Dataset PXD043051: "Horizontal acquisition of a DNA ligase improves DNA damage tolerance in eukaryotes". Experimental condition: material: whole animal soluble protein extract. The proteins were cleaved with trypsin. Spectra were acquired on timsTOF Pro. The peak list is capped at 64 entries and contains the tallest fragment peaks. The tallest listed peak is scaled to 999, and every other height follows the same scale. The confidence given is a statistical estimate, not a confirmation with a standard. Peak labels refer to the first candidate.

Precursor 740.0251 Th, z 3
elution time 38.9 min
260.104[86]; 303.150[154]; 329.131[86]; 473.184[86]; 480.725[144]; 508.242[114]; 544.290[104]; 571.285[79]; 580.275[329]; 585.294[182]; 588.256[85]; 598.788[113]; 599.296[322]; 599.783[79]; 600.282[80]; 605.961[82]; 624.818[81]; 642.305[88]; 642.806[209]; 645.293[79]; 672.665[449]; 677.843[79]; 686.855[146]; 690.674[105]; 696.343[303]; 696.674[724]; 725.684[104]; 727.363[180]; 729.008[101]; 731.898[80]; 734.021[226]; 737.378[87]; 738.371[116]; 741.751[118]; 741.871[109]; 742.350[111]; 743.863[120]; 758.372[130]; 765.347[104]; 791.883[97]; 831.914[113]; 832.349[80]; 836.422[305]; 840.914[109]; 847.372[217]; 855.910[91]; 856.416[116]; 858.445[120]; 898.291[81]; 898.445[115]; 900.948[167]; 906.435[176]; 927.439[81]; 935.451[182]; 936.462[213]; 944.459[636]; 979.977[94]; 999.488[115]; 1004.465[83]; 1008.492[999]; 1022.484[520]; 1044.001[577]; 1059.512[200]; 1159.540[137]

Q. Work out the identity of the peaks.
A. 508.242 [y4]; 765.347 [y6]; 935.451 [y8]; 1022.484 [y9]; 1159.540 [y10]; 580.275 [y10++]; 743.863 [y13++]; 836.422 [y14++]; 900.948 [y15++]; 944.459 [y16++]; 979.977 [y17++]; 1008.492 [y18++]; 672.665 [y18+++]; 1044.001 [y19++]; 696.343 [y19+++]; 260.104 [b3]; 847.372 [b8]; 480.725 [b9++]; 1059.512 [b10]; 598.788 [b11++]; 642.305 [b12++]; 727.363 [b14++]; 791.883 [b15++]; 855.910 [b16++]; 906.435 [b17++]; 1004.465 [y9-H2O]; 677.843 [y12-NH3++]; 999.488 [y18-H2O++]; 734.021 [parent-H2O+++]; 696.674 [y19+++ M+1]; 856.416 [b16++ M+1]; 936.462 [y8 M+1]

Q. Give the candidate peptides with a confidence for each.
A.
- MAGASEK(+57.02)DIVHSGLEQTMEK	fairly high